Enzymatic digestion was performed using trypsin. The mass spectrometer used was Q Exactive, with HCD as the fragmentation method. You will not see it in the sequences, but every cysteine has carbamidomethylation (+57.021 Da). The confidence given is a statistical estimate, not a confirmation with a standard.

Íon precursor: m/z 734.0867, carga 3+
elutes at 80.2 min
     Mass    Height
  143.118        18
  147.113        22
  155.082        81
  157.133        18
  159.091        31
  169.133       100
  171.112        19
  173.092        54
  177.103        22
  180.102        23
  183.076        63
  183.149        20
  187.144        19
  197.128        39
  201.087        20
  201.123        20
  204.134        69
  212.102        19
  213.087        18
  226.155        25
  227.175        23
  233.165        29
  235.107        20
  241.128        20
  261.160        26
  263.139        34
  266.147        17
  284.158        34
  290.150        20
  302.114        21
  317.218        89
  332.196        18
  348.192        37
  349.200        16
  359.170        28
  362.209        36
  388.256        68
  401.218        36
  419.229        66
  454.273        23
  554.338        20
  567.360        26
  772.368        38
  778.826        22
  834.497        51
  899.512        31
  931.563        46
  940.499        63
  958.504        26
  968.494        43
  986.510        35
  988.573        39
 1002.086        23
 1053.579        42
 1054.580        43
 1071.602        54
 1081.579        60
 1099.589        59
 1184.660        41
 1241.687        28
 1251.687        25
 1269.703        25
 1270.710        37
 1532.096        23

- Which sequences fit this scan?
  EAGFQTRPVLLGPVSFLALGK (0.99)

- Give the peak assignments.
  - 147.113: y1
- 173.092: a2
- 183.076: b2-H2O
- 201.087: b2
- 204.134: y2
- 266.147: int. PVS-H2O
- 284.158: int. PVS
- 317.218: y3
- 332.196: int. FLA
- 348.192: int. SFL
- 388.256: y4
- 419.229: int. SFLA
- 772.368: b7-H2O
- 834.497: y8
- 931.563: y9
- 968.494: b9-H2O
- 986.510: b9
- 988.573: y10
- 1071.602: a10
- 1081.579: b10-H2O
- 1099.589: b10
- 1251.687: b12-H2O
- 1269.703: b12
- 1270.710: b12 M+1

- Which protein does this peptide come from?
  5-methyltetrahydropteroyltriglutamate--homocysteine S-methyltransferase (MMYC01_210175, A0A175VRB1), residues 151 to 171.

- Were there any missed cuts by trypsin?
  No missed cleavages.

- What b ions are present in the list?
  b2, b9, b10 and b12.